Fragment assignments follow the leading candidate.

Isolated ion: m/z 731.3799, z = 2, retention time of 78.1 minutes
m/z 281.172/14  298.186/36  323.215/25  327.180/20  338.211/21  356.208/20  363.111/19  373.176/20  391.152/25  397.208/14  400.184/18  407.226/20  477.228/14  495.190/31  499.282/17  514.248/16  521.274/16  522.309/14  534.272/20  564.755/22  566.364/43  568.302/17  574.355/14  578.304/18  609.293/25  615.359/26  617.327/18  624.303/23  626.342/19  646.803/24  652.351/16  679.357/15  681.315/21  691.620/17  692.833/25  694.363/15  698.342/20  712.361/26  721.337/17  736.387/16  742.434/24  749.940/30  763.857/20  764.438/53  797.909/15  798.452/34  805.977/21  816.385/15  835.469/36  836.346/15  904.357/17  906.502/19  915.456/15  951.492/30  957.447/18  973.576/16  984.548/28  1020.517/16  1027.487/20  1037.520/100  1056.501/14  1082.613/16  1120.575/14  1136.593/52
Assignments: b4-H2O+ at 407.226; y4+ at 522.309; b6-H2O+ at 609.293; b7+ at 698.342; y6+ at 764.438; y7+ at 835.469; y9-NH3+ at 1020.517; b10+ at 1027.487; y9+ at 1037.520; y10+ at 1136.593
Peptide matches: {"(+26.02)-EGLVSDAIESFIR": "low, 60%"}
Measured neutral mass: 1460.745 Da

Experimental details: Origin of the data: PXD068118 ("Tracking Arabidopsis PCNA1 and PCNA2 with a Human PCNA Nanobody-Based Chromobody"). The material is from Arabidopsis thaliana. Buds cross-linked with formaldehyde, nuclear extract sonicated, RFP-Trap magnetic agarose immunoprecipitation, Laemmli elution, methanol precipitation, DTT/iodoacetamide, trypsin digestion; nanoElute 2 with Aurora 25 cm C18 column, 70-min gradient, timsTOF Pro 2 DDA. Sample conditions: material: flower buds; genotype: pPCNA1-PCNA1-TagRFP expressing; treatment: pull-down with RFP-Trap; extract: formaldehyde cross-linked RFP-Trap immunoprecipitate. Cleavage enzyme: trypsin. Acquisition was done on timsTOF Pro 2.